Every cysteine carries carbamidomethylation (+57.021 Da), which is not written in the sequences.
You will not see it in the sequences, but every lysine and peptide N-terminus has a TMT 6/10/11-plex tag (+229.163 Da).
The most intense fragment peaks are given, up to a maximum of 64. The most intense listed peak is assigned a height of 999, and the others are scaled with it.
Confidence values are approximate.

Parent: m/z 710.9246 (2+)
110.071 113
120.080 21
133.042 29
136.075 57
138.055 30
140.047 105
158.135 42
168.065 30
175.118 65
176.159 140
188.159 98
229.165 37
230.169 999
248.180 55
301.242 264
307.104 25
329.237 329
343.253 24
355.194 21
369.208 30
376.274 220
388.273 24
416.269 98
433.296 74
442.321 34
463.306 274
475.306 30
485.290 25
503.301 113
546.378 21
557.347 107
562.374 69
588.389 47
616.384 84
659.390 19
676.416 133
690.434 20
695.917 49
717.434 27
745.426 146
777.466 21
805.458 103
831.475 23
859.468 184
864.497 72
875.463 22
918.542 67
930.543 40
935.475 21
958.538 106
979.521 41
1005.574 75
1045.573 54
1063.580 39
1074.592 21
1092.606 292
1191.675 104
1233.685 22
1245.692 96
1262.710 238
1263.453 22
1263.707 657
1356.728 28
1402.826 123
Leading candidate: VLDSSGSIGK 0.99
PTMs: only the fixed ones; Formula: C56[13C]8H111N13[15N]2O20; Calculated monoisotopic mass: 1419.8339 Da; Matched intensity: 42%; Bond coverage: 8 of 9; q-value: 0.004; Precursor neutral mass: 1419.835 Da; Peptide ends: one end was not made by the enzyme; Residues the ladder does not order: G6-S7
What each peak is: [(230.169, "whole tag"), (301.242, "a1"), (329.237, "b1"), (376.274, "y1"), (416.269, "y2-NH3"), (433.296, "y2"), (442.321, "b2"), (546.378, "y3"), (557.347, "b3"), (616.384, "y4-NH3"), (690.434, "y5"), (777.466, "y6"), (864.497, "y7"), (875.463, "b7"), (979.521, "y8"), (1045.573, "b9"), (1074.592, "y9-H2O"), (1092.606, "y9")]

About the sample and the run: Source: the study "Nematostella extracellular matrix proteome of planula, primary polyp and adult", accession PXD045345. Organism: Nematostella vectensis. The sample: material: decellularized mesoglea (extracellular matrix). Proteins were proteolysed with trypsin. The spectra were recorded on Q Exactive.